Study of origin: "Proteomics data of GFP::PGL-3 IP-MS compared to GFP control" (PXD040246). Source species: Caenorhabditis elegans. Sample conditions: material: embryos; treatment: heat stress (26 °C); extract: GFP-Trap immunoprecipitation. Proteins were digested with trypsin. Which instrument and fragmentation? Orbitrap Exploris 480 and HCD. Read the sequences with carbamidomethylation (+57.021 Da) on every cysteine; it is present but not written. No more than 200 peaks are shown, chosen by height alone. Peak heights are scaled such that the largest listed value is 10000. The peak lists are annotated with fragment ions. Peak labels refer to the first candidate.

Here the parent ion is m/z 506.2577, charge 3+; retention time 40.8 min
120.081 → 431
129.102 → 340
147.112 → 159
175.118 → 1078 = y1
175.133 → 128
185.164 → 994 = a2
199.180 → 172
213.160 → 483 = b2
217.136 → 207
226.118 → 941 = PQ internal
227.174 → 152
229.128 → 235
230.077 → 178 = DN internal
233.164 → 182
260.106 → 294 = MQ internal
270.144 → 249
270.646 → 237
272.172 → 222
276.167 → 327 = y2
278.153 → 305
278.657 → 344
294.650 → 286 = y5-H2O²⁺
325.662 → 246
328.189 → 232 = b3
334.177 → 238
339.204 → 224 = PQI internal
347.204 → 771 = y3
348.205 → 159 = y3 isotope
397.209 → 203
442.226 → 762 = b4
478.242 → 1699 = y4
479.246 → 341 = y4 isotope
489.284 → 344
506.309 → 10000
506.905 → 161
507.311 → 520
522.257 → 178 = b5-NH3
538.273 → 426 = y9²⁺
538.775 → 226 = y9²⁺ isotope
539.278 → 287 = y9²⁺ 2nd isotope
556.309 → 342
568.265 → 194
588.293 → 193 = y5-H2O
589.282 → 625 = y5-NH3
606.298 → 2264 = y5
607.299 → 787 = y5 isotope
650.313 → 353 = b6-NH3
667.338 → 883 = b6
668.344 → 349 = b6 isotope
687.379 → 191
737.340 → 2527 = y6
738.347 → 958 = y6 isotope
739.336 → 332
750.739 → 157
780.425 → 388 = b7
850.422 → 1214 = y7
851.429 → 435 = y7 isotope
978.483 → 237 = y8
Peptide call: VLDNPQIMQMATR
ID confidence: confident, 99%
Modified residues: none | Calculated monoisotopic mass: 1515.7538 Da | Explained intensity: 56% | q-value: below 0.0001 | From protein: 26S proteasome non-ATPase regulatory subunit 13 (rpn-9, Q22253) | Position in protein: 349-361 | Neutral mass: 1515.751 Da